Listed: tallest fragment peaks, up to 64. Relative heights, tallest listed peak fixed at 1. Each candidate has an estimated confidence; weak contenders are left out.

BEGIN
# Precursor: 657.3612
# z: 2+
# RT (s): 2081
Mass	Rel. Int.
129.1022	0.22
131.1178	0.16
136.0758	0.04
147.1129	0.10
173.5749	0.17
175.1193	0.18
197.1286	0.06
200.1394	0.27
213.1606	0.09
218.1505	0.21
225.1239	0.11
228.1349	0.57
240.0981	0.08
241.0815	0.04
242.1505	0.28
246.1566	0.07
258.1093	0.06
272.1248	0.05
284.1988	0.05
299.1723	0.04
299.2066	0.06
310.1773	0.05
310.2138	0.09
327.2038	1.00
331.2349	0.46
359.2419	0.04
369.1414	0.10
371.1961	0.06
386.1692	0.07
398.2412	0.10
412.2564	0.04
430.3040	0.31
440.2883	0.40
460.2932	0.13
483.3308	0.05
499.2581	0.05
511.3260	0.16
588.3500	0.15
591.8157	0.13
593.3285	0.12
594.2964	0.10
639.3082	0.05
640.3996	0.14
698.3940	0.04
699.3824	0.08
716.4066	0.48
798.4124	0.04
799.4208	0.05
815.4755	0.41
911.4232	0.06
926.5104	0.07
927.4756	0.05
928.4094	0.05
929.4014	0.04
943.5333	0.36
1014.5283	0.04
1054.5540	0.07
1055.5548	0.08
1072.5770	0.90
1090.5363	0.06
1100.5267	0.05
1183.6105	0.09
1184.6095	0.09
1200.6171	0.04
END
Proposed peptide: IQEQVQQTLAR
Match probability: 0.99
Calculated mass: 1312.7099 Da; Precursor mass error: -1.6 ppm; Bonds covered: 9 of 10; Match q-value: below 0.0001; Protein's organism: Mus musculus
What each peak is: y1 at 175.1193, y2 at 246.1566, y3 at 359.2419, y4 at 460.2932, y5 at 588.3500, y6 at 716.4066, y7 at 815.4755, y8 at 943.5333, y9 at 1072.5770, b2 at 242.1505, b3 at 371.1961, y6-H2O at 698.3940, y6-NH3 at 699.3824, y8-NH3 at 926.5104, y9-NH3 at 1055.5548, y10-NH3 at 1183.6105, y10-H2O 2+ at 591.8157, b2-NH3 at 225.1239, int(QEQ) at 386.1692, y10-NH3 isotope at 1184.6095

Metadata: The sample was sourced from Mus musculus. Recorded for this sample: material: lacrimal gland; strain: NOR/LtJ (NOD-derived); health: Sjögren's disease model (dry eye); time: 38 weeks of age; extract: urea lysate, S-Trap tryptic digest. The digestion used trypsin. Instrument used: Orbitrap Fusion ETD. Fragmentation used: HCD.